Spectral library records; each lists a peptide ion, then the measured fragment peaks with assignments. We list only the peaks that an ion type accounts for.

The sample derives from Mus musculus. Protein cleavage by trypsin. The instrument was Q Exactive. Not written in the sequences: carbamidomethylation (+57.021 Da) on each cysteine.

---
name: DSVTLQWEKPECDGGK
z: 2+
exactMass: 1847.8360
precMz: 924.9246
mz_values: [187.144, 201.124, 215.139, 261.156, 284.124, 302.135, 376.183, 385.172, 403.182, 444.188, 498.256, 536.213, 644.322, 665.259, 744.298, 762.309, 774.360, 830.404, 890.405, 1001.441, 1019.445, 1187.518, 1205.524, 1315.580, 1316.557, 1333.580, 1446.674]
intensity_values: [0.06, 0.05, 0.06, 0.21, 0.27, 0.07, 0.09, 0.41, 0.26, 0.05, 0.17, 0.20, 0.08, 0.06, 0.18, 1.00, 0.08, 0.09, 0.39, 0.07, 0.33, 0.10, 0.65, 0.07, 0.35, 0.21, 0.07]
ion: ["int(TL-CO)", "int(VT)", "int(TL)", "y3", "b3-H2O", "b3", "y4", "b4-H2O", "b4", "int(QWE)", "b5-H2O", "y5", "b6", "y6", "y7-H2O", "y7", "y13^2", "b7", "y8", "y9-H2O", "y9", "y10-H2O", "y10", "y11-H2O", "y11-NH3", "y11", "y12"]
Probability: 99%

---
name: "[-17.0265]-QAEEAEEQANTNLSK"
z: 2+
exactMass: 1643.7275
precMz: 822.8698
mz_values: [155.082, 183.077, 201.087, 216.134, 234.145, 241.082, 259.093, 284.124, 312.118, 330.130, 347.229, 423.151, 441.162, 461.271, 494.188, 512.199, 562.317, 641.243, 676.361, 747.399, 858.432, 875.463, 986.488, 1004.498, 1133.541, 1187.561]
intensity_values: [0.23, 0.14, 0.14, 0.12, 0.43, 0.85, 0.58, 0.12, 1.00, 0.31, 0.12, 0.13, 0.64, 0.24, 0.14, 0.28, 0.25, 0.10, 0.37, 0.50, 0.28, 0.26, 0.11, 0.60, 0.54, 0.22]
ion: ["a2", "b2", "int(AE)", "y2-H2O", "y2", "int(EE-H2O)", "int(EE)", "a3", "b3", "int(AEE)", "y3", "b4-H2O", "b4", "y4", "b5-H2O", "b5", "y5", "b6", "y6", "y7", "y8-NH3", "y8", "y9-H2O", "y9", "y10", "y11-NH3"]
Probability: 99%

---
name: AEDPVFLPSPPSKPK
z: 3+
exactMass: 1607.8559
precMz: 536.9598
mz_values: [157.097, 167.082, 169.134, 173.092, 185.092, 197.129, 201.087, 213.087, 216.135, 226.155, 227.066, 244.165, 245.077, 312.155, 313.187, 316.114, 318.197, 327.202, 344.197, 410.240, 419.244, 457.280, 459.224, 484.241, 512.236, 556.345, 594.326, 635.388, 653.398, 659.303, 740.428, 772.388, 819.476, 837.483, 950.572, 1097.632]
intensity_values: [0.14, 0.04, 0.30, 0.56, 0.25, 0.38, 0.33, 0.03, 0.04, 0.03, 0.04, 0.16, 0.05, 0.34, 0.18, 0.18, 0.11, 0.33, 0.41, 0.70, 0.13, 0.13, 0.18, 0.12, 0.05, 0.45, 0.11, 0.12, 0.97, 0.22, 0.15, 0.19, 0.19, 1.00, 0.19, 0.19]
ion: ["int(PS-CO)", "int(PS-H2O)", "int(PV-CO)", "a2", "int(PS)", "int(PV)", "b2", "int(DP)", "int(SK)", "y2-H2O", "int(ED-H2O)", "y2", "int(ED)", "int(DPV)", "int(PSK)", "b3", "y6-H2O^2", "y6^2", "int(PVF)", "y8-H2O^2", "y8^2", "int(PVFL)", "int(DPVF)", "a5", "b5", "y5", "int(PSPPSK)", "y6-H2O", "y6", "b6", "y7", "b7", "y8-H2O", "y8", "y9", "y10"]
Probability: 99%